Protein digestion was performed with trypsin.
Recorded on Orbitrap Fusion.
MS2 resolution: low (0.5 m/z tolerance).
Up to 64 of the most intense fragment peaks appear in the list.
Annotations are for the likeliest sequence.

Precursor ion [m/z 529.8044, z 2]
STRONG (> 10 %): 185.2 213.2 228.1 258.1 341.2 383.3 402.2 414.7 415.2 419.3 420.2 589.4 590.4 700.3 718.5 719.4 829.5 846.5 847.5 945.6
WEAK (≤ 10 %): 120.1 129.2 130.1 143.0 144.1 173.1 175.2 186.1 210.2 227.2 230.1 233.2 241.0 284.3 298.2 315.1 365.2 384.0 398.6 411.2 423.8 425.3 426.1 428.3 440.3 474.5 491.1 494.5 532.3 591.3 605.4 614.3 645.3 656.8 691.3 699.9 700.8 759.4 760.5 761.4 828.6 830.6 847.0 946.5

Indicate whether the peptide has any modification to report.
None to report.

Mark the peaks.
m/z 175.2: y1 +R
m/z 419.3: y3 +PF
m/z 589.4: y5 +GI
m/z 718.5: y6 +E
m/z 846.5: y7 +Q
m/z 423.8: y7^2+
m/z 945.6: y8 +V
m/z 213.2: b2 +LV
m/z 341.2: b3 +Q
m/z 402.2: y3-NH3
m/z 700.3: y6-H2O
m/z 828.6: y7-H2O
m/z 829.5: y7-NH3
m/z 414.7: y7-H2O^2+
m/z 185.2: a2
m/z 120.1: F immonium
m/z 420.2: y3 13C
m/z 590.4: y5 13C
m/z 830.6: y7-NH3 13C
m/z 946.5: y8 13C

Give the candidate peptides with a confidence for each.
LVQEGIPFR 99%

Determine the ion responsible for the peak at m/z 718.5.
The signal at m/z 718.5 is annotated y6: the last 6 residues (EGIPFR), charge 1+.